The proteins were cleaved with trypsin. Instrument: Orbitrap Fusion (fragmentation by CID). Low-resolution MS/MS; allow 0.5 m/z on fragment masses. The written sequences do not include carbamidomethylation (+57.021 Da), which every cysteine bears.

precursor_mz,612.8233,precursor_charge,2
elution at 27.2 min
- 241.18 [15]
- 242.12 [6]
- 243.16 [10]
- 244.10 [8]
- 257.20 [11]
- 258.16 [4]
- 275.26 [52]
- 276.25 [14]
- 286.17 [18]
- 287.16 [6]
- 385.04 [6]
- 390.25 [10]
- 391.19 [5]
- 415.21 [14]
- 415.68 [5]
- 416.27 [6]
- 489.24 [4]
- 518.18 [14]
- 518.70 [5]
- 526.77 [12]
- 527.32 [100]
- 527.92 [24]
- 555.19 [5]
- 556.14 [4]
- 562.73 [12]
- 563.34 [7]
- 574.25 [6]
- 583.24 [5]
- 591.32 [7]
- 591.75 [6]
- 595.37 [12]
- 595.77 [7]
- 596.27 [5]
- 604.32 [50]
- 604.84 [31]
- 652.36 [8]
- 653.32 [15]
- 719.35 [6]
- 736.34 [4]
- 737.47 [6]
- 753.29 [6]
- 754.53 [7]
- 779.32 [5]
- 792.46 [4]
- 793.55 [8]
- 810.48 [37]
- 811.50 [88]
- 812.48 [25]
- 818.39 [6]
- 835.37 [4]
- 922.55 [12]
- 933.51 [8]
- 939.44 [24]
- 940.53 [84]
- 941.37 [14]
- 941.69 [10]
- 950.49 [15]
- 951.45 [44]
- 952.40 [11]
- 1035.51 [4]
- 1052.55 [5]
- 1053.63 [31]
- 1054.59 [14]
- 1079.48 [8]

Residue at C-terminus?
It is lysine (K).

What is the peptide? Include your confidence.
TAIEGTYVDKK
How sure: 0.99

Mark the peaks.
y2-H2O+	257.20
y2+	275.26
b3+	286.17
y3+	390.25
b4+	415.21
y4+	489.24
y9++	526.77
p-H2O++	604.32
y5+	652.36
b7-NH3+	719.35
b7+	736.34
y7-H2O+	792.46
y7+	810.48
b8+	835.37
y8-NH3+ or a9+	922.55
y8+	939.44
b9+	950.49
y9-NH3+	1035.51
y9+	1052.55

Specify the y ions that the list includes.
y2, y3, y4, y5, y7, y8 and y9.